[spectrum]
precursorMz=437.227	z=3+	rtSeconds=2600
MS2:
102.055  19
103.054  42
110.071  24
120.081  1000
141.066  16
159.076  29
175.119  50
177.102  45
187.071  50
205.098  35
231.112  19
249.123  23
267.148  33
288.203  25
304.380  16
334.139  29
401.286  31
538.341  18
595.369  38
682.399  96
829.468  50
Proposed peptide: FGEFFSGHLLR [very strong]
PTMs: none; Molecular formula: C63H88N16O15; Monoisotopic mass: 1308.6615 Da; Explained intensity: 91%; Backbone bonds with an ion: 9 of 10; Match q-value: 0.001; Precursor neutral mass: 1308.659 Da
Marked peaks:
  120.08 immonium F
  682.40 y6
  187.07 int. GE
  175.12 y1
  829.47 y7
  177.10 a2
  595.37 y5
  205.10 b2
  401.29 y3
  159.08 int. GE-CO
  334.14 b3
  288.20 y2
  110.07 immonium H
  102.06 immonium E
  538.34 y4

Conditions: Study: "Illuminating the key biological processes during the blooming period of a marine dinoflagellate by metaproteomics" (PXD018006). Species sampled: Prorocentrum donghaiense. Recorded for this sample: material: cells (field phytoplankton); setting: coastal sea, dinoflagellate bloom area; extract: tryptic peptides, high-pH reversed-phase fraction. The digesting enzyme was trypsin. Instrument = Q Exactive HF; fragmentation = HCD.